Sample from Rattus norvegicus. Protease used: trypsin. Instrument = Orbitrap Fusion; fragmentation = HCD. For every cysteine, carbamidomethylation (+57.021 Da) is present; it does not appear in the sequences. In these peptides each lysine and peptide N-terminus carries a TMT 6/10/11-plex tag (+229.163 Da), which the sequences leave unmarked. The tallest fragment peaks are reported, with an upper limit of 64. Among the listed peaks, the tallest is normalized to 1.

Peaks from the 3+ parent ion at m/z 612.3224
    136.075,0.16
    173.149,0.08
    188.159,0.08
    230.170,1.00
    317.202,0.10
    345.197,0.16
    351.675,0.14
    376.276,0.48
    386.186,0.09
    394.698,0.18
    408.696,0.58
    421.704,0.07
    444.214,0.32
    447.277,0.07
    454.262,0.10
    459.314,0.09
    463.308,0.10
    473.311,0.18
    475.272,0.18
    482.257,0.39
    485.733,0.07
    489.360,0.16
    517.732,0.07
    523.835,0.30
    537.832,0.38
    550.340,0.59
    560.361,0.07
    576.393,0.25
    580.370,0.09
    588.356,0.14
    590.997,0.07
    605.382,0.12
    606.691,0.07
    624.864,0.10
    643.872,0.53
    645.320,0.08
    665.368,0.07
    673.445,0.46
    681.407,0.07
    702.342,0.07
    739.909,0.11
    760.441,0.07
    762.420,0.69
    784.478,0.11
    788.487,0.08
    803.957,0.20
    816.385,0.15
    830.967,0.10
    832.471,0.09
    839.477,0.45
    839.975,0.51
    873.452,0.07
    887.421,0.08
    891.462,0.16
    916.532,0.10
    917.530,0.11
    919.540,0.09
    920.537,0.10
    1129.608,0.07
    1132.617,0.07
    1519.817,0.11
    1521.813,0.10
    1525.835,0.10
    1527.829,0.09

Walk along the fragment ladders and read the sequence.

The uncharged mass of the precursor at m/z 612.3224 (3+) is 1833.945 Da.

In the y series, reading runs from the C-terminus and begins at water plus a proton (19.018):
y1 376.276: +357.258 = K(+229.16)
y2 489.360: +113.084 = L/I
y3 576.393: +87.033 = S
y4 673.445: +97.052 = P
Subtract the last y ion from the whole peptide (MH+): 1161.51 = an unread stretch

b series, read from the N-terminus, starting from a proton (1.007):
b1 345.197: +344.190 = D with the terminal +229.16
b2 482.257: +137.060 = H
b3 645.320: +163.063 = Y
b4 702.342: +57.022 = G
b5 816.385: +114.043 = N
b6 887.421: +71.036 = A

Between the cleavages of b 887.421 and y 673.445, by the precursor mass: 275.09 = a gap (could be M(+15.99) + Q, in either order)

Partial sequence: DHYGNA[gap 275.09]PSLK. L is written for L/I.

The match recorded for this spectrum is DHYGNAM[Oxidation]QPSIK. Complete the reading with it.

- M[Oxidation]Q: calculated 275.094, observed 275.09
Whole peptide: calculated 1833.945 Da, measured 1833.945.

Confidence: near certain
Labelled peaks: 136.075 (Imm-Y) | 230.170 (tag ion) | 317.202 (a1+) | 345.197 (b1+) | 351.675 (b4++) | 376.276 (y1+) | 408.696 (b5++) | 444.214 (b6++) | 454.262 (a2+) | 482.257 (b2+) | 489.360 (y2+) | 517.732 (b7++) | 576.393 (y3+) | 645.320 (b3+) | 673.445 (y4+) | 702.342 (b4+) | 784.478 (y5-NH3+) | 816.385 (b5+) | 887.421 (b6+)